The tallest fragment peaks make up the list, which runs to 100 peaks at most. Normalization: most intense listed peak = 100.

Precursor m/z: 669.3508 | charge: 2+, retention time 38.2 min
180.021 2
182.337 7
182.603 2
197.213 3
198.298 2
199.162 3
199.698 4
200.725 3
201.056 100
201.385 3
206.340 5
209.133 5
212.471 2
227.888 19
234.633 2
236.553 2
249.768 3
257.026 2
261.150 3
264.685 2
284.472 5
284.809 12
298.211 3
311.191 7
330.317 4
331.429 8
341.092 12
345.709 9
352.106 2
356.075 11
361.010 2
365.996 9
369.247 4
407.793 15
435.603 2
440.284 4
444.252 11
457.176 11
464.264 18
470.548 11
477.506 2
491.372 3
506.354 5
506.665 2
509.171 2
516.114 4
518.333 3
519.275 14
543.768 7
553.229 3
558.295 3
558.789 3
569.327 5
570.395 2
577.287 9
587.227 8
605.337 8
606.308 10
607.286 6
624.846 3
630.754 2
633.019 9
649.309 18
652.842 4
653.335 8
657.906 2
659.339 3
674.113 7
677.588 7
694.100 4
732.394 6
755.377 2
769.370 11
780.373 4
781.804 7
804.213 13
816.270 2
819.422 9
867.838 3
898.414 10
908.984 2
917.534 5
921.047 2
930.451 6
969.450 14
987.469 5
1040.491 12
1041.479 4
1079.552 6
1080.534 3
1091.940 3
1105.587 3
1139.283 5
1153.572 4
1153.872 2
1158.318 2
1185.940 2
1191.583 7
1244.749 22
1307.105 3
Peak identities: 519.28 [y5], 606.31 [y6], 769.37 [y7], 898.41 [y8], 969.45 [y9], 1040.49 [y10], 1153.57 [y11], 577.29 [y11^2], 298.21 [b3], 369.25 [b4], 440.28 [b5], 569.33 [b6], 732.39 [b7], 819.42 [b8], 1191.58 [b12]
Rank 1: ALIAAQ[Deamidated]YSGTDVK (0.99)
Mods: deamidation on Q6
Theoretical neutral mass: 1336.6874 Da
Precursor error: -0.3 ppm
Cleavages seen: 8 of 12
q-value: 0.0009
Residues whose order the peaks leave open: A1-L2, G9-V12

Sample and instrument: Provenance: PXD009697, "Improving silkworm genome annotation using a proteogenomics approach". Taxonomy: Bombyx mori. Cleavage enzyme: trypsin. The mass spectrometer used for acquisition was LTQ Orbitrap.